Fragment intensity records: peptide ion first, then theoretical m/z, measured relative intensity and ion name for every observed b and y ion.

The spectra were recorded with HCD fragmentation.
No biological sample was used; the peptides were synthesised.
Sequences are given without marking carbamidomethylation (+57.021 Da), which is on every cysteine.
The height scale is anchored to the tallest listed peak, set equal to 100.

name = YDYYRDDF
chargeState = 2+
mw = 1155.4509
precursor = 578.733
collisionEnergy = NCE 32
166.086 / 24 "y1"
279.098 / 25 "b2"
442.161 / 2 "b3"
552.241 / 14 "y4"
715.305 / 37 "y5"
878.368 / 100 "y6"
991.379 / 9 "b7"
993.395 / 72 "y7"

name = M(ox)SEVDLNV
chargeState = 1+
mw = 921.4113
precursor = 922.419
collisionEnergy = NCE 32
232.129 / 9 "y2"
235.075 / 77 "b2"
364.117 / 100 "b3"
463.186 / 33 "b4"
578.213 / 40 "b5"
691.297 / 8 "b6"
805.340 / 3 "b7"

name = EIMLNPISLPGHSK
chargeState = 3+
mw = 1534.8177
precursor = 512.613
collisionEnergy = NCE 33
147.113 / 3 "y1"
234.145 / 5 "y2"
243.134 / 10 "b2"
263.143 / 11 "y5²⁺"
371.204 / 8 "y3"
374.174 / 8 "b3"
428.225 / 6 "y4"
468.269 / 24 "y9²⁺"
487.258 / 5 "b4"
525.278 / 100 "y5"
601.301 / 15 "b5"
638.362 / 11 "y6"
698.354 / 3 "b6"
725.394 / 68 "y7"
838.478 / 7 "y8"
935.531 / 19 "y9"
1049.574 / 2 "y10"

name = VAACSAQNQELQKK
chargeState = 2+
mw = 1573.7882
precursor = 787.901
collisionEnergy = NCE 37
147.113 / 16 "y1"
171.113 / 100 "b2"
242.150 / 45 "b3"
275.208 / 34 "y2"
402.181 / 5 "b4"
403.266 / 22 "y3"
444.251 / 2 "y7²⁺"
489.213 / 2 "b5"
508.280 / 2 "y8²⁺"
516.350 / 35 "y4"
543.799 / 3 "y9²⁺"
560.250 / 3 "b6"
587.315 / 9 "y10²⁺"
645.393 / 23 "y5"
667.330 / 17 "y11²⁺"
688.308 / 3 "b7"
702.849 / 12 "y12²⁺"
738.367 / 6 "y13²⁺"
773.452 / 13 "y6"
887.495 / 41 "y7"
930.410 / 2 "b9"
1015.553 / 21 "y8"
1059.452 / 3 "b10"
1086.590 / 36 "y9"
1173.622 / 47 "y10"
1333.653 / 16 "y11"
1404.690 / 14 "y12"
1475.727 / 3 "y13"

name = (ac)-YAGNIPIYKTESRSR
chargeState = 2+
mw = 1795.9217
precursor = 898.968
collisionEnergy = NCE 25
175.119 / 17 "y1"
262.151 / 6 "y2"
277.118 / 31 "b2"
334.140 / 22 "b3"
448.183 / 58 "b4"
505.284 / 39 "y4"
513.770 / 9 "y8²⁺"
561.267 / 38 "b5"
618.838 / 100 "y10²⁺"
675.380 / 14 "y11²⁺"
732.402 / 6 "y12²⁺"
735.374 / 10 "y6"
760.913 / 13 "y13²⁺"
796.431 / 25 "y14²⁺"
863.469 / 10 "y7"
1026.533 / 5 "y8"
1236.670 / 48 "y10"
1292.652 / 11 "b11"